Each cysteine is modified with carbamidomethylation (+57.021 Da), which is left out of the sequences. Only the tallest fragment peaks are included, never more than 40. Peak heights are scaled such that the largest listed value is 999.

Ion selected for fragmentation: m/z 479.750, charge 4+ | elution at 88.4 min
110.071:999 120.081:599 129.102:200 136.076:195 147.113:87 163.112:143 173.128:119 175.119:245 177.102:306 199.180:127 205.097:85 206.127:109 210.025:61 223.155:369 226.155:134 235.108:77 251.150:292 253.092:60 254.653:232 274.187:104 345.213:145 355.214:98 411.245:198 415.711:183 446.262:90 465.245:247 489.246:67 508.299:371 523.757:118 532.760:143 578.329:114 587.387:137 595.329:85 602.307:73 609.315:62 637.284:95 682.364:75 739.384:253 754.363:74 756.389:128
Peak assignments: 175.119 [y(1) +R], 274.187 [y(2) +V], 411.245 [y(3) +H], 206.127 [y(3)++], 508.299 [y(4) +P], 254.653 [y(4)++], 595.329 [y(5) +S], 682.364 [y(6) +S], 739.384 [y(7) +G], 251.150 [b(2) +HI], 465.245 [b(4) +VD], 578.329 [b(5) +I], 415.711 [b(7)++ +HD], 489.246 [b(8)++ +F], 532.760 [b(9)++ +S], 523.757 [b(9)-H2O++], 223.155 [a(2)], 235.108 [int FS], 253.092 [int HD], 110.071 [H immonium], 120.081 [F immonium]
What it could be:
1. HIVDIHDFSLGSSPHVR (confidence 99%)
Chemical formula: C85H130N26O25
Explained intensity: 68%
Organism: Homo sapiens
Order not fixed by the main ion series: H1-I2, V3-D4, H6-D7

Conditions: Species: Homo sapiens. Fragment ions were generated by HCD.